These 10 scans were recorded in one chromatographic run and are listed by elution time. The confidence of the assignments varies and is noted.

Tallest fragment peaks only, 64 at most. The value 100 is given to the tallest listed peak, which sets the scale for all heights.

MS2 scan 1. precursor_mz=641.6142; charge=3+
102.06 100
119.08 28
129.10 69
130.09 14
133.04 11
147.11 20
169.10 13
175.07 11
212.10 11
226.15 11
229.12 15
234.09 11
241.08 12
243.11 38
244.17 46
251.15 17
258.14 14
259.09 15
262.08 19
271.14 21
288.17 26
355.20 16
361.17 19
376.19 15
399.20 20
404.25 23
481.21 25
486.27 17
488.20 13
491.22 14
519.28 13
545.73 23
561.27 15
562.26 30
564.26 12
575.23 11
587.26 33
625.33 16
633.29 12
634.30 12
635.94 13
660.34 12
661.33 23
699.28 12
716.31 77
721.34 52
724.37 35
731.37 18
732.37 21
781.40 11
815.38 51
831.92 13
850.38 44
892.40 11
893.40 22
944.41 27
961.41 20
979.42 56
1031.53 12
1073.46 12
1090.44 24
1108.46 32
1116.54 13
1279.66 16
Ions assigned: -
Rank 1: not identified

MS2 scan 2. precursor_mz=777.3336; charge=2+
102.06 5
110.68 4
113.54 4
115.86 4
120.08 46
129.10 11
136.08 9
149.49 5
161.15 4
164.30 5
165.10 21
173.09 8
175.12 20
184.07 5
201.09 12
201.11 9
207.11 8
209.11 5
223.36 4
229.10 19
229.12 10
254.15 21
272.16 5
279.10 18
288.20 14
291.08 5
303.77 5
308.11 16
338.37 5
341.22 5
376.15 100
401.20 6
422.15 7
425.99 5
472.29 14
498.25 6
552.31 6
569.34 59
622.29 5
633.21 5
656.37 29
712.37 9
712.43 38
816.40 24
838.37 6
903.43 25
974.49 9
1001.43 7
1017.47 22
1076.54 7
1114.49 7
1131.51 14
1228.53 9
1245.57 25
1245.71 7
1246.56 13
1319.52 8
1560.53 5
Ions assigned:
175.12,y1
288.20,y2
472.29,y4
569.34,y5
656.37,y6
816.40,y7
903.43,y8
1017.47,y9
1131.51,y10
1245.57,y11
308.11,b2
422.15,b3
552.31,y5-NH3
1114.49,y10-NH3
1228.53,y11-NH3
633.21,b5-NH3
120.08,Imm-F
Rank 1: FC[Carbamidomethyl]NNNSC[Carbamidomethyl]SPPSIR at M+1
Confidence: very strong
Chemical formula: C62H97N21O22S2; Explained intensity: 43%; Backbone bonds with an ion: 10 of 12; Residues whose order the peaks leave open: F1-C2, P10-S11

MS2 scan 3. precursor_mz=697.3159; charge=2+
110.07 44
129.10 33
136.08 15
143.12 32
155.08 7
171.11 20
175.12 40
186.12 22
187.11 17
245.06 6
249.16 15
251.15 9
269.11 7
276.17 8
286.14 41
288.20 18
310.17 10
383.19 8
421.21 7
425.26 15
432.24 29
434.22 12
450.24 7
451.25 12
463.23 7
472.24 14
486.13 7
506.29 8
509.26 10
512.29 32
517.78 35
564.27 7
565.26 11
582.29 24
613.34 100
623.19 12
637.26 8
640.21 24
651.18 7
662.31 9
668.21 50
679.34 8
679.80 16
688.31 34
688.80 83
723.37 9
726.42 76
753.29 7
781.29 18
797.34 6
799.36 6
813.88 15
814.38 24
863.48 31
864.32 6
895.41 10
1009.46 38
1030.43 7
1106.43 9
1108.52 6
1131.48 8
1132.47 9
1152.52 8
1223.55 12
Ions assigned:
175.12,y1
288.20,y2
425.26,y3
512.29,y4
613.34,y5
726.42,y6
863.48,y7
432.24,y7(2+)
517.78,y9(2+)
245.06,b2
668.21,b6
781.29,b7
1106.43,b10
509.26,y9-NH3(2+)
651.18,b6-NH3
864.32,b8-H2O
640.21,a6
753.29,a7
688.31,p-H2O(2+)
688.80,p-NH3(2+)
251.15,internal HL
110.07,Imm-H
Rank 1: C[Pyro-carbamidomethyl]TDGNHLTSHLR
Confidence: moderate

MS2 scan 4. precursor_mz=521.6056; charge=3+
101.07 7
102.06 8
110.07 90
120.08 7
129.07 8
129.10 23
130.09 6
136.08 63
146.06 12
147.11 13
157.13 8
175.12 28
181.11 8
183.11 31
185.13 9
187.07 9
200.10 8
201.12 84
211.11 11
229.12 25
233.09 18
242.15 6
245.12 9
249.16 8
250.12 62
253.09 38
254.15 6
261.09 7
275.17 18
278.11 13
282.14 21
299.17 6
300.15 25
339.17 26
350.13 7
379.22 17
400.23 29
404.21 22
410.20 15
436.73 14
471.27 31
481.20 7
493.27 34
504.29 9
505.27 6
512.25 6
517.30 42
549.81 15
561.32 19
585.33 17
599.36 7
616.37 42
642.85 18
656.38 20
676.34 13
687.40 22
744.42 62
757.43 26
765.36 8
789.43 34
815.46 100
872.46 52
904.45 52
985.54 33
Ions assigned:
175.12,y1
400.23,y3
471.27,y4
599.36,y5
656.38,y6
757.43,y7
379.22,y7(2+)
872.46,y8
436.73,y8(2+)
985.54,y9
493.27,y9(2+)
549.81,y10(2+)
585.33,y11(2+)
642.85,y12(2+)
278.11,b2
261.09,b2-NH3
250.12,a2
300.15,internal DAI
350.13,internal YDA
101.07,Imm-Q
136.08,Imm-Y
Rank 1: NYDAIIDTGKAPQR at M+1
Confidence: very strong
Chemical formula: C67H108N20O23; Explained intensity: 35%; Backbone bonds with an ion: 11 of 13; Residues whose order the peaks leave open: N1-Y2, P12-Q13

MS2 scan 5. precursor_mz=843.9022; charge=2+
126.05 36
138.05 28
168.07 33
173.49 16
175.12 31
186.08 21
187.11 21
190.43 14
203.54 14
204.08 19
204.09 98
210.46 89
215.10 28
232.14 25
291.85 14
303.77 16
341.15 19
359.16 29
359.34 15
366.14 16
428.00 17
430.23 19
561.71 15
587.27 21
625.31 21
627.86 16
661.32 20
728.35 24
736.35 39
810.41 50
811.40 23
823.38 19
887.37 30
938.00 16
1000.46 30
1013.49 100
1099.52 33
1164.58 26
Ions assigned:
175.12,y1
232.14,y2
625.31,y5
887.37,y7
1000.46,y8
1099.52,y9
736.35,y13(2+)
215.10,b2
359.16,b4
587.27,b6
823.38,y7-CH4SO
1164.58,y10-CH4SO
341.15,b4-H2O
187.11,a2
811.40,p-CH4SO(2+)
Rank 1: DVSGVEVLM[Oxidation]DQHQGR at M+1
Confidence: very strong
Chemical formula: C68H112N22O26S; Explained intensity: 36%; Backbone bonds with an ion: 8 of 14; Residues whose order the peaks leave open: D1-V2, S3-G4, V5-E6, M9-D10, Q11-Q13

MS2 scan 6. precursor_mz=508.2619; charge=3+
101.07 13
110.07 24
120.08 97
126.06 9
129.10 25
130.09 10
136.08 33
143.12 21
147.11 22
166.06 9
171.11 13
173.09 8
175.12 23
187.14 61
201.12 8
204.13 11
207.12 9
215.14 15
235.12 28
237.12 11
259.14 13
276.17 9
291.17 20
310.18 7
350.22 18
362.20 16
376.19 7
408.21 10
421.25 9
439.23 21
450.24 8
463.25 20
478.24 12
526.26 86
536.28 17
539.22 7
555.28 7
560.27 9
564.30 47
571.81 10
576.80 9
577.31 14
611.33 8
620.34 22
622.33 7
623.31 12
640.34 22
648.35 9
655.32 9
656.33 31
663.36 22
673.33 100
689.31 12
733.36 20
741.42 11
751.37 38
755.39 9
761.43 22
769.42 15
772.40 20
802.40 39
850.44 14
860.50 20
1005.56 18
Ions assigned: -
Rank 1: none found

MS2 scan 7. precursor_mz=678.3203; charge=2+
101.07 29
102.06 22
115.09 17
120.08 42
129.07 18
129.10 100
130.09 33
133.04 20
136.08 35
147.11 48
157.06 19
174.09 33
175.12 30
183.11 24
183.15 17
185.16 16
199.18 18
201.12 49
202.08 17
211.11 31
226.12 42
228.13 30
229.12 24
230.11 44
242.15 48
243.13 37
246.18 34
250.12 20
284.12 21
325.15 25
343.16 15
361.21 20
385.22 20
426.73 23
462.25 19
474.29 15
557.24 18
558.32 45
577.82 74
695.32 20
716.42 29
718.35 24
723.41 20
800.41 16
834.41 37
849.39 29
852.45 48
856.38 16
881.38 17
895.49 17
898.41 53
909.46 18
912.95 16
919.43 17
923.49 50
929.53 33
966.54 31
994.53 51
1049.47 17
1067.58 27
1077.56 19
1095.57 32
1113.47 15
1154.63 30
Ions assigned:
147.11,y1
558.32,y5
718.35,y6
849.39,y7
229.12,b2
343.16,b3
129.10,y1-H2O
130.09,y1-NH3
211.11,b2-H2O
325.15,b3-H2O
102.06,a1
201.12,a2
133.04,Imm-C(cam)
136.08,Imm-Y
Rank 1: EVNYMC[Carbamidomethyl]PLNSK at M+1
Confidence: strong
Chemical formula: C57H91N15O19S2; Explained intensity: 27%; Backbone bonds with an ion: 6 of 10; Residues whose order the peaks leave open: E1-V2, P7-S10

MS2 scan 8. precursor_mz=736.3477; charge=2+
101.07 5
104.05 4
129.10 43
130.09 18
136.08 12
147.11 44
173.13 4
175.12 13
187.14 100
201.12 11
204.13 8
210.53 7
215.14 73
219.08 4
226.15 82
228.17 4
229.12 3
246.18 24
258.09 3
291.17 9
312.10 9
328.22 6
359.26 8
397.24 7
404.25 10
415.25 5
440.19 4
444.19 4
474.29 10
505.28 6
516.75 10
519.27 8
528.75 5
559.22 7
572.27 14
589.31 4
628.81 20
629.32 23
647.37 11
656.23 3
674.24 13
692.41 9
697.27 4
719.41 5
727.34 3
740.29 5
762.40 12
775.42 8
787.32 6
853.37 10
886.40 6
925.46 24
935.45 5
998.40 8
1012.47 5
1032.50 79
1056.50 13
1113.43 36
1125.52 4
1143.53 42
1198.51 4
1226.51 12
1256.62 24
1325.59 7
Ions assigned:
147.11,y1
246.18,y2
359.26,y3
474.29,y4
589.31,y5
775.42,y7
935.45,y8
1032.50,y9
516.75,y9(2+)
312.10,b3
440.19,b4
697.27,b6
998.40,b9
1113.43,b10
1226.51,b11
1325.59,b12
129.10,y1-H2O
130.09,y1-NH3
228.17,y2-H2O
1198.51,a11
727.34,p-H2O(2+)
444.19,internal PC[Carbamidomethyl]SV
559.22,internal PC[Carbamidomethyl]SVD
674.24,internal PC[Carbamidomethyl]SVDD
Rank 1: C[Pyro-carbamidomethyl]APKPC[Carbamidomethyl]SVDDIVK
Confidence: moderate

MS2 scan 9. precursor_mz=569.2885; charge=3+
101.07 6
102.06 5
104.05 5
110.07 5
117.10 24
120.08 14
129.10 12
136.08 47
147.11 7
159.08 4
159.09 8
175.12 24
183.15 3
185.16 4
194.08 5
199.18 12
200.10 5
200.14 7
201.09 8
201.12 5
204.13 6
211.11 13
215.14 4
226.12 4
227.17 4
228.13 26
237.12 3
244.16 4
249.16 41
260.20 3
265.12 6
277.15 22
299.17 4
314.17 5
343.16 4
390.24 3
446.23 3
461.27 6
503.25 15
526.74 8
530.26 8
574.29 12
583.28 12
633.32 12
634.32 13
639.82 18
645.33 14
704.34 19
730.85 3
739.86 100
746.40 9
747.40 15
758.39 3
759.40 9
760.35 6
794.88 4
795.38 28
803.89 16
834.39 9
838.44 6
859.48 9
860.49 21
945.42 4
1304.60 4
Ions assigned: -
Rank 1: not identified

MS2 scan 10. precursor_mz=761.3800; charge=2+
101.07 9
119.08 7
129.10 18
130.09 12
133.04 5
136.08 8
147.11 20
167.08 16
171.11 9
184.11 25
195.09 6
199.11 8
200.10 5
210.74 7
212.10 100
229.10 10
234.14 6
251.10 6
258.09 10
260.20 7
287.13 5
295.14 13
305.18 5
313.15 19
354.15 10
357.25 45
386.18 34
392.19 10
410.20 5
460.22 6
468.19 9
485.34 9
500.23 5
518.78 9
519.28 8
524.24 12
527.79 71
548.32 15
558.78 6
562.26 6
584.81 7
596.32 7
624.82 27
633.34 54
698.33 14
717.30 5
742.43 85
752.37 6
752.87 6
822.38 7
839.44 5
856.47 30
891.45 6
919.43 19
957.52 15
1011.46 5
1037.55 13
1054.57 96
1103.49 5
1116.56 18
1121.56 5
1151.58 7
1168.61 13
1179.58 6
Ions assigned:
147.11,y1
260.20,y2
357.25,y3
485.34,y4
742.43,y6
856.47,y7
957.52,y8
1054.57,y9
527.79,y9(2+)
1168.61,y10
584.81,y10(2+)
633.34,y11(2+)
354.15,b3
468.19,b4
129.10,y1-H2O
130.09,y1-NH3
839.44,y7-NH3
1037.55,y9-NH3
518.78,y9-H2O(2+)
519.28,y9-NH3(2+)
1151.58,y10-NH3
624.82,y11-NH3(2+)
229.10,a2
752.37,p-H2O(2+)
752.87,p-NH3(2+)
171.11,internal PT-CO
184.11,internal PN-CO
199.11,internal PT
212.10,internal PN
258.09,internal PC[Carbamidomethyl]
295.14,internal NPT-H2O
313.15,internal NPT
386.18,internal PC[Carbamidomethyl]K
410.20,internal PNPT
500.23,internal NPC[Carbamidomethyl]K
524.24,internal PNPTN
596.32,internal PC[Carbamidomethyl]KPL
698.33,internal PTNPC[Carbamidomethyl]K
133.04,Imm-C(cam)
Rank 1: C[Pyro-carbamidomethyl]LPNPTNPC[Carbamidomethyl]KPLK
Confidence: moderate

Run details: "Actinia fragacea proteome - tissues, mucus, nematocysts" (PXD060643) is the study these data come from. Source organism: Actinia fragacea. Cleavage enzyme: trypsin. Spectrometer: Q Exactive HF.